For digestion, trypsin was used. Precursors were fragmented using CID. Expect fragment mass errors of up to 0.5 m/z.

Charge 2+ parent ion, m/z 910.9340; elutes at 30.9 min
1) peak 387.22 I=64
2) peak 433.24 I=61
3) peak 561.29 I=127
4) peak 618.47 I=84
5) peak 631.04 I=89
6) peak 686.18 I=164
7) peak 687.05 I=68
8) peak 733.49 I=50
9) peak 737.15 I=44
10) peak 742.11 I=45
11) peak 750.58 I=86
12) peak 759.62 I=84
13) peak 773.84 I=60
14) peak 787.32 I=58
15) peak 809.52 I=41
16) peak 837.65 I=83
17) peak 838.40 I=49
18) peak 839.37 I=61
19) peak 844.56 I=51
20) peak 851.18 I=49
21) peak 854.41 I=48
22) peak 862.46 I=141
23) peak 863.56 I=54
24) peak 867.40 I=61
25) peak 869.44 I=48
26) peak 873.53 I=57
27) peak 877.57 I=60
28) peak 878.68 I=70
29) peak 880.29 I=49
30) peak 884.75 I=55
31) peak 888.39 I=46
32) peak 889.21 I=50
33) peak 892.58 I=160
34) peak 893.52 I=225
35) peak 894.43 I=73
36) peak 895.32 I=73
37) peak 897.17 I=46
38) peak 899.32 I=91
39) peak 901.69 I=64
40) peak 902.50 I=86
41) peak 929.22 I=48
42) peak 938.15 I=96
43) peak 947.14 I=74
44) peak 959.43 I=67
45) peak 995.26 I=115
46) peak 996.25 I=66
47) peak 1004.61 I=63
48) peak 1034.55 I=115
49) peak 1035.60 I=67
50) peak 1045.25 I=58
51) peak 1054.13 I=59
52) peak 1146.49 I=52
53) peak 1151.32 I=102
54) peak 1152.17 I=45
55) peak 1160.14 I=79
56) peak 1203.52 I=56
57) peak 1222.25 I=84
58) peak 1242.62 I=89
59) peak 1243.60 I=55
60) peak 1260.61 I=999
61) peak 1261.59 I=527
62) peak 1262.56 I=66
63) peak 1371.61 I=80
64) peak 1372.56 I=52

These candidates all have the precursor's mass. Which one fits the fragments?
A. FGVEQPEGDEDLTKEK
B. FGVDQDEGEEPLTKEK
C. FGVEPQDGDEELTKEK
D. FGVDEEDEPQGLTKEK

A, i.e. FGVEQPEGDEDLTKEK. b and y ions that find a matching peak: 15 for A, 6 for B, 6 for C and 6 for D.

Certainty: 99%
Ion assignments:
387.22: y3-17
433.24: b4
561.29: b5
618.47: y5
631.04: y11^2
733.49: y6
750.58: y13-18^2
759.62: y13^2
787.32: b7
837.65: y15^2
862.46: y7
863.56: y7 13C
959.43: b9
1034.55: y9
1035.60: y9 13C
1146.49: y10-17
1203.52: b11
1242.62: y11-18
1260.61: y11
1261.59: y11 13C
1371.61: y12-17
1372.56: y12-17 13C